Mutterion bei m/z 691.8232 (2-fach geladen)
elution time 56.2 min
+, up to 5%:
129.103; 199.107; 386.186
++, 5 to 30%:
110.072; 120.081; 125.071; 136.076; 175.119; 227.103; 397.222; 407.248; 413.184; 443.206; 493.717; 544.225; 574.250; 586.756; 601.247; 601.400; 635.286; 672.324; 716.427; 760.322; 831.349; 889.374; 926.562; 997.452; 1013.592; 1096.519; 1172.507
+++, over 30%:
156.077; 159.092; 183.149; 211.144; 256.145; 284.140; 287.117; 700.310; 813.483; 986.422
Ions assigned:
156.077	y1
287.117	y2
386.186	y3
443.206	y4
574.250	y5
760.322	y6
889.374	y7
986.422	y8
493.717	y8(2+)
1172.507	y9
586.756	y9(2+)
635.286	y10(2+)
211.144	b2
397.222	b3
997.452	b8
1096.519	b9
183.149	a2
199.107	int PE-CO
227.103	int PE
256.145	int PW-CO
284.140	int PW
413.184	int WPE
544.225	int PEWM
601.247	int PEWMG
700.310	int PEWMGV
110.072	H immonium
159.092	W immonium
Candidate: LPWPEWMGVMH
Est. probability: 99%
Competing matches: nothing close
Mods: none
Molecular formula: C66H91N15O14S2
Theoretical neutral mass: 1381.6311 Da
Cleavages seen: 10 of 10
Taxon: Homo sapiens
Order taken from the database: none

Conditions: Biological source: Homo sapiens. Precursors were fragmented using HCD.